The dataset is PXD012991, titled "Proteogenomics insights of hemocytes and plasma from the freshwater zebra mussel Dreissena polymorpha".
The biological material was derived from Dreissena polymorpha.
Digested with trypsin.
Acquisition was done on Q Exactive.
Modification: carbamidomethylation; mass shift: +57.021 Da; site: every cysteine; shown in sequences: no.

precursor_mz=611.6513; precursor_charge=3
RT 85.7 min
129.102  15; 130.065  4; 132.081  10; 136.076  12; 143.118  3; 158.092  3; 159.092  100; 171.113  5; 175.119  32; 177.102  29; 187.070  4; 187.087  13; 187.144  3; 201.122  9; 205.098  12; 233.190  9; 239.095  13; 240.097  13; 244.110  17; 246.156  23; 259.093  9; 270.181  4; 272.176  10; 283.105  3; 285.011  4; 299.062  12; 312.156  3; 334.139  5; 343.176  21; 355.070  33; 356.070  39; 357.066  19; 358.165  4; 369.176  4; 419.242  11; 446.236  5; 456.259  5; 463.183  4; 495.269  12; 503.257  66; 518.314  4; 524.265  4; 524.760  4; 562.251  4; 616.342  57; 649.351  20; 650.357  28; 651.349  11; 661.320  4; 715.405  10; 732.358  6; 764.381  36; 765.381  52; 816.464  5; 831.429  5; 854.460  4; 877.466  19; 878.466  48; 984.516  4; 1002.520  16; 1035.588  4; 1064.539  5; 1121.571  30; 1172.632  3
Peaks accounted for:
y1-17 158.092
y1 175.119
a2 177.102
b2-18 187.087
b2 205.098
y2 246.156
internal VVA 270.181
b3 334.139
y4 446.236
b4 463.183
y5 503.257
b5 562.251
y6 616.342
b6 661.320
y7 715.405
b7 732.358
y8 816.464
b8 831.429
y10-18 984.516
y10 1002.520
y12 1172.632
Call: GFEEVVAVGETVLGAEAR (near certain)
Elemental formula: C80H129N21O28 | Calculated mass: 1831.9316 Da | Precursor error: +0.3 ppm | Matched intensity: 31% | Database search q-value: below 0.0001 | Organism: Dreissena polymorpha | Precursor neutral mass: 1831.932 Da | Residues the ladder does not order: G1-F2, G9-E10, A15-E16